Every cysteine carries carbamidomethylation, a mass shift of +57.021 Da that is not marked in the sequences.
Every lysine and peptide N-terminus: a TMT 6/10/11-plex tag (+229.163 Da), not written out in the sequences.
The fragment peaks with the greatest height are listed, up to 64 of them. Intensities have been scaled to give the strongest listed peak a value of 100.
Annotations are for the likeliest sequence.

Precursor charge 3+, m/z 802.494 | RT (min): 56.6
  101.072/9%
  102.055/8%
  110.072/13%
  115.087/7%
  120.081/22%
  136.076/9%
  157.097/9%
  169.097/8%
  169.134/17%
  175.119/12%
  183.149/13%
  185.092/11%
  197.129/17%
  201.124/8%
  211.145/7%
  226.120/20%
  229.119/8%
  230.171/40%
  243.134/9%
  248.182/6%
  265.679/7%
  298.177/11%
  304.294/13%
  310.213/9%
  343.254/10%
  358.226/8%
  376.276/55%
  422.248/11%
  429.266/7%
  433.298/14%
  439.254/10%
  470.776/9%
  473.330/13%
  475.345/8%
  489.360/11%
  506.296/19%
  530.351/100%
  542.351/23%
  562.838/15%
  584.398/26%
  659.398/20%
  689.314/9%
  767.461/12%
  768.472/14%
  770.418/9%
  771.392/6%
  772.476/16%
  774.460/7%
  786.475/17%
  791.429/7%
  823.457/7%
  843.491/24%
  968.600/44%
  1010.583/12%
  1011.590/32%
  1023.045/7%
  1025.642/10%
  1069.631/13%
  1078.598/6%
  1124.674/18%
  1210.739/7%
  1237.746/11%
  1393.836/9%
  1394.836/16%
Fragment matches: y1 376.276 | y2 433.298 | y3 530.351 | y3++ 265.679 | y4 659.398 | y5 772.476 | y7 968.600 | y8 1069.631 | b1 358.226 | b3 584.398 | b4 786.475 | b5 843.491 | b7 1011.590 | b8 1124.674 | b9 1237.746 | b4-H2O 768.472 | int PA 169.097 | int PV-CO 169.134 | int PV 197.129 | int VT 201.124 | int GPA 226.120 | int LE 243.134 | int VTP 298.177 | int PVL 310.213 | int PVLE 439.254 | Imm-Q 101.072 | Imm-E 102.055 | cleaved tag 230.171
Putative IDs:
- QLLW[Oxidation]GPALLVTPVLEPGK, 90%
Theoretical neutral mass: 2404.4499 Da | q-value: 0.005 | Order not shown by the fragments: P6-A7, P12-V13

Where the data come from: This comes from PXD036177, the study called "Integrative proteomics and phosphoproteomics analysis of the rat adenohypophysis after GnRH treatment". The biological source of the sample is Rattus norvegicus. Sample conditions: material: adenohypophysis; multiplexed conditions: negative control and GnRH (gonadorelin) treated. The digest was prepared with trypsin. Acquired on Q Exactive HF with HCD.